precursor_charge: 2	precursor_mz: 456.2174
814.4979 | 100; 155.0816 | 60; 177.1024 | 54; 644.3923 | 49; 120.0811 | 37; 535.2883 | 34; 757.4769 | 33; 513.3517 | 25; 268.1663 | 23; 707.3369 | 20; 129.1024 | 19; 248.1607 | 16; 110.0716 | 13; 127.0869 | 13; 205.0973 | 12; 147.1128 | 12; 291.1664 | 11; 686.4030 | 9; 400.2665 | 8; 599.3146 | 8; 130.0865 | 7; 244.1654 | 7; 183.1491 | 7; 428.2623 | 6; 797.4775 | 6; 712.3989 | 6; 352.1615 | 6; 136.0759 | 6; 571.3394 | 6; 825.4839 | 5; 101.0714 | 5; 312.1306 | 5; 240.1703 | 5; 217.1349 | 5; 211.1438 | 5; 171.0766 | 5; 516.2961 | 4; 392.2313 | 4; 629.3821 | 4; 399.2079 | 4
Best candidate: GFGDPFSGK
Certainty: 99%
Modifications: none | Calculated mass: 910.4185 Da | Cleavages seen: 4 of 8 | Protein match: Epidermal growth factor receptor substrate 15-like 1 (Eps15l1, Q60902) | Position in protein: 828-836
Fragment ions:
y1: 147.1128
y3: 291.1664
y5: 535.2883
y7: 707.3369
b2: 205.0973
y1-H2O: 129.1024
y1-NH3: 130.0865
a2: 177.1024
imm F: 120.0811

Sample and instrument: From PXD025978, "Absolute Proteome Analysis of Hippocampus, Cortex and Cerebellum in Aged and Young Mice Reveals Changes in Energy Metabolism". The sample under study is from Mus musculus. Recorded for this sample: strain: C57BL/10J; extract: SDS lysate, MED FASP LysC and trypsin digest. Digestion protease: trypsin. Run on Q Exactive HF, fragmented with HCD.